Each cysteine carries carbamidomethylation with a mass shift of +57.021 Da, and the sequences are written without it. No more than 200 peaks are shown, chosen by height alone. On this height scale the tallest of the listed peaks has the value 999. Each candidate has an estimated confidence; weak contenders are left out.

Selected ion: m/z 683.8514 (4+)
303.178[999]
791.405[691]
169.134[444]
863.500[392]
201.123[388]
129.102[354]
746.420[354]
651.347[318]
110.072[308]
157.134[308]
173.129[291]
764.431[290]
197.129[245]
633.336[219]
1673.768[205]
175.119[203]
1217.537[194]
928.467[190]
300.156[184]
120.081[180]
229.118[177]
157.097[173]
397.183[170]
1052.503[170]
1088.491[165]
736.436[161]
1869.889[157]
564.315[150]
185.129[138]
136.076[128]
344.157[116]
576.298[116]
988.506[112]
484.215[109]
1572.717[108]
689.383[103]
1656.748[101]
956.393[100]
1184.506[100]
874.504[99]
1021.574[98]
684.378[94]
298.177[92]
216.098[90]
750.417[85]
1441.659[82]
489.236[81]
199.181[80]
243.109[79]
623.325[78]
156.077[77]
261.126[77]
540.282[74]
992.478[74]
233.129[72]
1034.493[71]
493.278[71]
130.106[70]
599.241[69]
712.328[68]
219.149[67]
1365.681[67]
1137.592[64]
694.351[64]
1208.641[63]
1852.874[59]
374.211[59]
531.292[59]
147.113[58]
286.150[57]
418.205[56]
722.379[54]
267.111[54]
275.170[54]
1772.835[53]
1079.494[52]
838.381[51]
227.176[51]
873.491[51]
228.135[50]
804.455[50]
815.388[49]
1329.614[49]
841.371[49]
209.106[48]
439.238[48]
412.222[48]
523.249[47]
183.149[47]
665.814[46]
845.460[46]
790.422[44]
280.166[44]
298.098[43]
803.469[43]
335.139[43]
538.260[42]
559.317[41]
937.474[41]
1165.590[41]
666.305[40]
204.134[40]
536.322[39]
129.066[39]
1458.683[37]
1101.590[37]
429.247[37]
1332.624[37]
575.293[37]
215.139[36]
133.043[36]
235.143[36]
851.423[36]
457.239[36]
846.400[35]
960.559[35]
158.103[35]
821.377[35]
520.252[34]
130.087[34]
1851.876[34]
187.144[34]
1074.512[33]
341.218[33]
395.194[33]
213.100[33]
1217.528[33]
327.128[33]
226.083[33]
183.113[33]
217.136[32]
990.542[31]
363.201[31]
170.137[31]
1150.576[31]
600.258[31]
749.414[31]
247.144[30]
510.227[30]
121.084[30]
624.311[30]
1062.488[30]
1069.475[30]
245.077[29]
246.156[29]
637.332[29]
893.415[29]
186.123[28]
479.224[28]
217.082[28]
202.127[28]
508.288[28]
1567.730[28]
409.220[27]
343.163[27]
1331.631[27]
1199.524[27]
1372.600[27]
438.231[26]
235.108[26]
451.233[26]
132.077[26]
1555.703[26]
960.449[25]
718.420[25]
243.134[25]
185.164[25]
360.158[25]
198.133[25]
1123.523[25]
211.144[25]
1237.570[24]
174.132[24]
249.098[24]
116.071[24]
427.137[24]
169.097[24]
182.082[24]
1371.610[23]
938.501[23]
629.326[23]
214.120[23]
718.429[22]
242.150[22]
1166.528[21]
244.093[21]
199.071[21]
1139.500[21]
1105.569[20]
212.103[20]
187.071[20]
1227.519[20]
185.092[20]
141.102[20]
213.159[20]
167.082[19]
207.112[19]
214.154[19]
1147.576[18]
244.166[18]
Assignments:
y1 175.119
y2 303.178
y3 418.205
y4 531.292
y5 694.351
y6 791.405
y7 928.467
y8 1088.491
y9 1217.537
y10++ 665.814
y11 1458.683
y12 1572.717
y13 1673.768
y14 1772.835
y15 1869.889
b2 227.176
b4 493.278
b4++ 247.144
b5 564.315
b6 651.347
b7 764.431
b8 863.500
b9 960.559
y2-NH3 286.150
y9-H2O 1199.524
y11-NH3 1441.659
y12-NH3 1555.703
y13-NH3 1656.748
y15-H2O 1851.876
y15-NH3 1852.874
b6-H2O 633.336
b7-H2O 746.420
a2 199.181
a5 536.322
a7 736.436
int VP-CO 169.134
int SI-CO 173.129
int SI-H2O 183.113
int IV-CO 185.164
int VP 197.129
int SI 201.123
int IV 213.159
int QI-CO 214.154
int LE-CO 215.139
int TN 216.098
int LN[Deamidated] 229.118
int PY-CO 233.129
int QI 242.150
int NQ 243.109
int LE 243.134
int N[Deamidated]Q 244.093
int EH-H2O 249.098
int PY 261.126
int EH 267.111
int PVT-H2O 280.166
int CH 298.098
int PVT 298.177
int TNQ 344.157
int PYL 374.211
int HASI 409.220
int PVTN 412.222
int ECH 427.137
int LEHA 451.233
int TNQI 457.239
int PYLN[Deamidated] 489.236
int PVTNQ 540.282
imm(H) 110.072
imm(C(cam)) 133.043
imm(Y) 136.076
int VP-CO iso1 170.137
int SI-CO iso1 174.132
int VP iso1 198.133
int SI iso1 202.127
Leading candidate: LLEHASIVPVTNQIECHPYLN[Deamidated]QR
Reliability: 99%
PTMs: deamidation on N21 | Chemical formula: C120H190N34O37S | Theoretical neutral mass: 2731.3752 Da | Precursor mass error: +0.5 ppm | Matched intensity: 58% | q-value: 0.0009 | Measured neutral mass: 2731.376 Da | Stretches of unproven order: E3-H4

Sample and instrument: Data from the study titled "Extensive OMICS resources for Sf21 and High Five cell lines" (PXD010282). The study covers Spodoptera frugiperda and Trichoplusia ni. Sample details: strain: Sf21; material: cells; extract: tryptic peptides, high pH reversed-phase prefractionated; method: MaxQuant Andromeda peak list, HCD FTMS. The protease here was trypsin. The software merged each recognised isotope cluster into one peak at charge 1.